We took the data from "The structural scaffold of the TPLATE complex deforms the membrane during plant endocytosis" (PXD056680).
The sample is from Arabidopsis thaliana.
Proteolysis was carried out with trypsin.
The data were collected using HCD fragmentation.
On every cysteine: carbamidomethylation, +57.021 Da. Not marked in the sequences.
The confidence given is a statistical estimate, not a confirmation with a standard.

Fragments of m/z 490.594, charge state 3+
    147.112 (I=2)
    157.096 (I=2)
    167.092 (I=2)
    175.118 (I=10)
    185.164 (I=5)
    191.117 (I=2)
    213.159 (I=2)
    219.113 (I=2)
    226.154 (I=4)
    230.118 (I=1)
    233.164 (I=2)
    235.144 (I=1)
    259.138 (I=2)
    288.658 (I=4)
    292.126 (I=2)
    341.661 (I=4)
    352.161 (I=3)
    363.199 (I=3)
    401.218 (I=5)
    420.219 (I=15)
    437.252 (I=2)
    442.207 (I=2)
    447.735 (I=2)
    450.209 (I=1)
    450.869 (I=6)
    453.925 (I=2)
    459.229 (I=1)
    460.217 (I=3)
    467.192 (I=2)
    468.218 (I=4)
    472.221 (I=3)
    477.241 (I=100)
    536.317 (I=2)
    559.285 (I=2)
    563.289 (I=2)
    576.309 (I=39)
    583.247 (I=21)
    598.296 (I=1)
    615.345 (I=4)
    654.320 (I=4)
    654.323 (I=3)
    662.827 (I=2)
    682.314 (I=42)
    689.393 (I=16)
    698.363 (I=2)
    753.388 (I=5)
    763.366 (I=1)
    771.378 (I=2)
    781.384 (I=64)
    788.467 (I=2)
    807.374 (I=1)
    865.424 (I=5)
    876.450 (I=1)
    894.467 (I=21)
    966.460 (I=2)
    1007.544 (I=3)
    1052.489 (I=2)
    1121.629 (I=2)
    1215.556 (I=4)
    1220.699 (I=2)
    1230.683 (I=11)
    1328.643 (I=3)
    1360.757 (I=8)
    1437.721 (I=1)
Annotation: 175.12 is y1 +R, 363.20 is y3 +ST, 420.22 is y4 +G, 477.24 is y5 +G, 576.31 is y6 +V, 288.66 is y6++, 689.39 is y7 +L, 788.47 is y8 +V, 468.22 is b4, 583.25 is b5 +D, 292.13 is b5++, 682.31 is b6 +V, 341.66 is b6++, 781.38 is b7 +V, 894.47 is b8 +L, 447.74 is b8++, 259.14 is y2-NH3, 459.23 is y5-H2O, 460.22 is y5-NH3, 230.12 is y5-H2O++, 559.29 is y6-NH3, 450.21 is b4-H2O, 763.37 is b7-H2O, 876.45 is b8-H2O, 654.32 is a6, 753.39 is a7, 157.10 is internal-VG, 185.16 is internal-VL-CO, 213.16 is internal-VL, 352.16 is internal-VHD
Possible peptides: {"(+43.01)-STVHDVVLVGGSTR": "favoured"}